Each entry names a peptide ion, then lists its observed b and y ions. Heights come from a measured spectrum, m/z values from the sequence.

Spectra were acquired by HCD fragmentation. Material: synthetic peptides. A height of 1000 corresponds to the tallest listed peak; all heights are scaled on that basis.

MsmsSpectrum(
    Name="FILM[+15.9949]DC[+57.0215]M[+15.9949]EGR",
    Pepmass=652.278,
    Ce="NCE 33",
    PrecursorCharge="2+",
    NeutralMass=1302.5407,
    mz=[175.119, 232.140, 261.160, 334.628, 361.183, 374.244, 508.218, 521.279, 636.306],
    intensity=[410, 292, 1000, 81, 75, 100, 99, 48, 43],
    annotation=["y(1)", "y(2)", "b(2)", "y(5)²⁺", "y(3)", "b(3)", "y(4)", "b(4)", "b(5)"]
)

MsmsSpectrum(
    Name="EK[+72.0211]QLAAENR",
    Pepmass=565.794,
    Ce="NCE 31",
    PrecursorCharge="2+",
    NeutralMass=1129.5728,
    mz=[175.119, 245.124, 280.643, 289.162, 330.166, 337.185, 418.204, 421.716, 458.225, 489.242, 501.272, 560.279, 571.309, 642.346, 673.363, 713.383, 801.421, 842.425, 1001.537],
    intensity=[164, 5, 20, 384, 364, 4, 271, 1, 158, 667, 47, 1000, 26, 12, 803, 9, 921, 1, 6],
    annotation=["y(1)", "y(4)²⁺", "y(5)²⁺", "y(2)", "b(2)", "y(6)²⁺", "y(3)", "b(7)²⁺", "b(3)", "y(4)", "y(8)²⁺", "y(5)", "b(4)", "b(5)", "y(6)", "b(6)", "y(7)", "b(7)", "y(8)"]
)

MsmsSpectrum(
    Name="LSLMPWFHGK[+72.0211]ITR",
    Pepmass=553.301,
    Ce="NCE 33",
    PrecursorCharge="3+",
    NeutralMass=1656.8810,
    mz=[175.119, 201.123, 276.167, 314.207, 389.251, 392.227, 465.761, 558.801, 607.327, 646.388, 672.848, 772.906, 783.447, 930.516, 1116.595, 1213.648],
    intensity=[82, 312, 39, 81, 29, 124, 110, 178, 1000, 370, 151, 26, 490, 541, 172, 312],
    annotation=["y(1)", "b(2)", "y(2)", "b(3)", "y(3)", "y(6)²⁺", "y(7)²⁺", "y(8)²⁺", "y(9)²⁺", "y(5)", "y(10)²⁺", "y(12)²⁺", "y(6)", "y(7)", "y(8)", "y(9)"]
)

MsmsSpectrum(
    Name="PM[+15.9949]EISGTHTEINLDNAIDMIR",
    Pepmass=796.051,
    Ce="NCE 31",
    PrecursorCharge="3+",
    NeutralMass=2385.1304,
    mz=[175.119, 245.095, 288.203, 374.138, 419.243, 435.195, 474.234, 485.719, 487.222, 534.270, 550.240, 574.254, 587.798, 606.782, 644.340, 647.354, 663.803, 708.861, 718.392, 720.345, 777.859, 827.914, 832.435, 869.382, 870.399, 878.438, 947.461, 950.465, 970.430, 984.454, 1060.546, 1071.528, 1099.472, 1145.046, 1174.589, 1287.673, 1326.599, 1416.715, 1517.763],
    intensity=[1000, 681, 101, 292, 335, 333, 57, 300, 228, 287, 563, 130, 86, 282, 13, 348, 474, 43, 307, 132, 189, 60, 538, 154, 52, 35, 531, 169, 20, 112, 273, 160, 35, 195, 386, 312, 49, 92, 158],
    annotation=["y(1)", "b(2)", "y(2)", "b(3)", "y(3)", "b(8)²⁺", "y(8)²⁺", "b(9)²⁺", "b(4)", "y(4)", "b(10)²⁺", "b(5)", "y(10)²⁺", "b(11)²⁺", "y(11)²⁺", "y(5)", "b(12)²⁺", "y(12)²⁺", "y(6)", "b(13)²⁺", "b(14)²⁺", "y(14)²⁺", "y(7)", "b(8)", "b(16)²⁺", "y(15)²⁺", "y(8)", "y(17)²⁺", "b(9)", "b(18)²⁺", "y(9)", "y(19)²⁺", "b(10)", "y(20)²⁺", "y(10)", "y(11)", "b(12)", "y(12)", "y(13)"]
)